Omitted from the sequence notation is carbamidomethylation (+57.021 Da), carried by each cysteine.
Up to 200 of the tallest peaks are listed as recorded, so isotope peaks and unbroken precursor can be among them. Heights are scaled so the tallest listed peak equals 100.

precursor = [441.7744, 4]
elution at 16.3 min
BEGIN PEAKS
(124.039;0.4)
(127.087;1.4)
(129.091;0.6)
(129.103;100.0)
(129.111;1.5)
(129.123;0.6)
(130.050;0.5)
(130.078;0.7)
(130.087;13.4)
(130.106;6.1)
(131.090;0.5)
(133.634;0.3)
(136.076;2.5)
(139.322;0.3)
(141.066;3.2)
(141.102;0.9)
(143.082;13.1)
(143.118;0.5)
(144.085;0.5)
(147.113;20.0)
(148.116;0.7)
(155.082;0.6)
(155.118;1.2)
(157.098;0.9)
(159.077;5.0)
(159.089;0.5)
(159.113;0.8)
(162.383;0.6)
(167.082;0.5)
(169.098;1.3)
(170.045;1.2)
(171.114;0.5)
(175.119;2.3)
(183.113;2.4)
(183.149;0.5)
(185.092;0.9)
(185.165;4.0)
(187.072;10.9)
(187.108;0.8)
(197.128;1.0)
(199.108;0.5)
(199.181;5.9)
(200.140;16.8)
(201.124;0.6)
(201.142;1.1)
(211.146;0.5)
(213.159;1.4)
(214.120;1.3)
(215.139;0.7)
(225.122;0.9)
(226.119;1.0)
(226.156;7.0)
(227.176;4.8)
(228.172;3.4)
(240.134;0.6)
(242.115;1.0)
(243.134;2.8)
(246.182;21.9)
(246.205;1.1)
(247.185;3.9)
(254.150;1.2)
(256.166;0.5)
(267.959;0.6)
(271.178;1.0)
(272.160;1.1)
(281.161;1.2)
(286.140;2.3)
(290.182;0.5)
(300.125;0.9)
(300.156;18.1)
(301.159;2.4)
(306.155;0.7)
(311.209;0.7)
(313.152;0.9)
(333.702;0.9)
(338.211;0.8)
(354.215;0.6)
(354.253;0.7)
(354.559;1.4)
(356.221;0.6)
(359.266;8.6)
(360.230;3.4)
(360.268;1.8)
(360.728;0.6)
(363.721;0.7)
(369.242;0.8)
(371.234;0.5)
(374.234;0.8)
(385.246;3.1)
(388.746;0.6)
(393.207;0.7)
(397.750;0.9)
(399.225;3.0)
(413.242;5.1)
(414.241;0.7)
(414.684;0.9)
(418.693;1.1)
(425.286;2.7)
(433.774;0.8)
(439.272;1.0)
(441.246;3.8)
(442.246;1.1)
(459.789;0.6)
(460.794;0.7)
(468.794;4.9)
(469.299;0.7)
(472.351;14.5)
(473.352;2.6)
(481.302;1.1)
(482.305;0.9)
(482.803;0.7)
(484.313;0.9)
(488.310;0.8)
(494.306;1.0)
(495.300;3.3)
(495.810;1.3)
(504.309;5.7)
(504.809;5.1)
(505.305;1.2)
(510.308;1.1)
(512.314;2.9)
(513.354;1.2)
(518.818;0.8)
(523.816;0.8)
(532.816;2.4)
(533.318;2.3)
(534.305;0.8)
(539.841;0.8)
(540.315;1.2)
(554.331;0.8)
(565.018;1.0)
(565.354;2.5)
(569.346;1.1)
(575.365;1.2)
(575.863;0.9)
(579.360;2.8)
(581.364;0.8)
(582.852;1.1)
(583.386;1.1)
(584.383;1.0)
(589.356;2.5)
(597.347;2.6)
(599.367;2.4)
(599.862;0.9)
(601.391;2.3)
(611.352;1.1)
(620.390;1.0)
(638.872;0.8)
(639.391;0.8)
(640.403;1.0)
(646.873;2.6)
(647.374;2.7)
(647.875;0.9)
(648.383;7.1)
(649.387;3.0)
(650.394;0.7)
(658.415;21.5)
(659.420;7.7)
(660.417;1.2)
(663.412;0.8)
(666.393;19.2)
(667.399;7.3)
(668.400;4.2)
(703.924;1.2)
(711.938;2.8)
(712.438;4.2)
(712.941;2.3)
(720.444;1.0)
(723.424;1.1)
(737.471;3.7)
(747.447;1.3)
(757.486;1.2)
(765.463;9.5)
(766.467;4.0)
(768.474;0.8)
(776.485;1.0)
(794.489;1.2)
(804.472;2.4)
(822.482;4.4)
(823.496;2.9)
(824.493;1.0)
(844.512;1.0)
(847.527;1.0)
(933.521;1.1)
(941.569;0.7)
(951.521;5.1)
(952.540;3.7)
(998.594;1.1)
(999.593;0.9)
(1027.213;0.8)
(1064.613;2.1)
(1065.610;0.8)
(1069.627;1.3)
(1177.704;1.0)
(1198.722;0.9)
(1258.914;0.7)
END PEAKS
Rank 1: AAAKPKKAGPSVGELIVK (firm, 99%)
Modifications: none
Chemical formula: C80H142N22O22
Calculated mass: 1763.0669 Da
Error: +0.9 ppm
Share of listed intensity explained: 55%
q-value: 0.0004
Observed mass: 1763.068 Da
Order not fixed by the main ion series: none
Peak labels: 147.11 y1, 246.18 y2, 359.27 y3, 472.35 y4, 601.39 y5, 658.42 y6, 757.49 y7, 844.51 y8, 941.57 y9, 998.59 y10, 1069.63 y11, 599.37 y12^2+, 663.41 y13^2+, 711.94 y14^2+, 565.02 y17^3+, 143.08 b2, 214.12 b3, 439.27 b5, 256.17 b8^3+, 460.79 b10^2+, 504.31 b11^2+, 646.87 b14^2+, 129.10 y1-18, 130.09 y1-17, 228.17 y2-18, 583.39 y5-18, 640.40 y6-18, 495.30 b11-18^2+, 226.12 int. AGP, 242.12 int. GPS, 271.18 int. AAK, 286.14 int. VGE, 300.16 int. GEL, 313.15 int. AGPS, 338.21 int. ELI-18, 354.22 int. KAGP, 354.25 int. KPK, 356.22 int. ELI, 399.23 int. VGEL, 413.24 int. GELI, 425.29 int. AKPK, 579.36 int. PKKAGP, 131.09 y1-17 isotope, 144.09 b2 isotope, 148.12 y1 isotope, 247.19 y2 isotope, 301.16 int. GEL isotope, 360.27 y3 isotope, 414.24 int. GELI isotope, 473.35 y4 isotope, 504.81 b11^2+ isotope, 647.37 b14^2+ isotope, 647.88 b14^2+ 2nd isotope, 659.42 y6 isotope, 660.42 y6 2nd isotope, 712.44 y14^2+ isotope, 712.94 y14^2+ 2nd isotope, 999.59 y10 isotope

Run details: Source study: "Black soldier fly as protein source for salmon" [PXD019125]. Sample organism: Salmo salar. Sample conditions: material: skin mucus; time: 7 weeks of feeding. The digesting enzyme was trypsin. Mass spectrometer: Q Exactive. Fragmentation method: HCD.